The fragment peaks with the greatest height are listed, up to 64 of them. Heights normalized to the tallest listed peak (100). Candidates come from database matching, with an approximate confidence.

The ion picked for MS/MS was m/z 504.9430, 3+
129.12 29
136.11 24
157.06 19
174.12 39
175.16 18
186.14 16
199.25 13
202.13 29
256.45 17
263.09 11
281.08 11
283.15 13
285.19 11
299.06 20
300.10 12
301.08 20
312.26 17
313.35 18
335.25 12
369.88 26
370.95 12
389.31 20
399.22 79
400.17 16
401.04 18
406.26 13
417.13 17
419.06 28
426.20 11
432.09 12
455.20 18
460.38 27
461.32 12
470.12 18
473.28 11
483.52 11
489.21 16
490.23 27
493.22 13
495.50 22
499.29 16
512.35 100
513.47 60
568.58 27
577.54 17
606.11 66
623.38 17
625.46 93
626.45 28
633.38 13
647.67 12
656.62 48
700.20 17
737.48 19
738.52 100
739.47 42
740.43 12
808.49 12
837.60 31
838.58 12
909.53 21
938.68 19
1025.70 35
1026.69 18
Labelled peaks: 175.16: y1+; 312.26: y2+; 399.22: y3+; 512.35: y4+; 625.46: y5+; 313.35: y5++; 738.52: y6+; 369.88: y6++; 837.60: y7+; 938.68: y8+; 470.12: y8++; 1025.70: y9+; 577.54: y10++; 606.11: y11++; 656.62: y12++; 700.20: y13++; 202.13: b2+; 285.19: b3-H2O+; 174.12: a2+; 499.29: precursor-H2O+++; 400.17: y3+ iso1; 626.45: y5+ iso1; 739.47: y6+ iso1; 838.58: y7+ iso1; 1026.69: y9+ iso1
Potential peptides:
  NSTGQSTVLLISHR (firm)
Modifications: none | Elemental formula: C63H109N21O22 | Theoretical neutral mass: 1511.8056 Da | Explained intensity: 57% | Bond coverage: 13 of 13 | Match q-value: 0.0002 | Protein match: ABC transporter related (Ccel_1769, B8I2X7) | Organism: Ruminiclostridium cellulolyticum

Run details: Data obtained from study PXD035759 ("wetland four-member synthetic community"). Sample details: organism: Ruminiclostridium cellulolyticum + Desulfovibrio vulgaris + Methanospirillum hungatei + Methanosaeta concilii; strain: H10 + Hildenborough + JF-1 + GP6; material: cells (quad-culture cell pellet); medium: modified VM medium with 10 g/L cellulose. Proteins were subjected to digestion with trypsin. Instrument = LTQ Orbitrap Elite; fragmentation = HCD. Fragment tolerance: 0.5 m/z.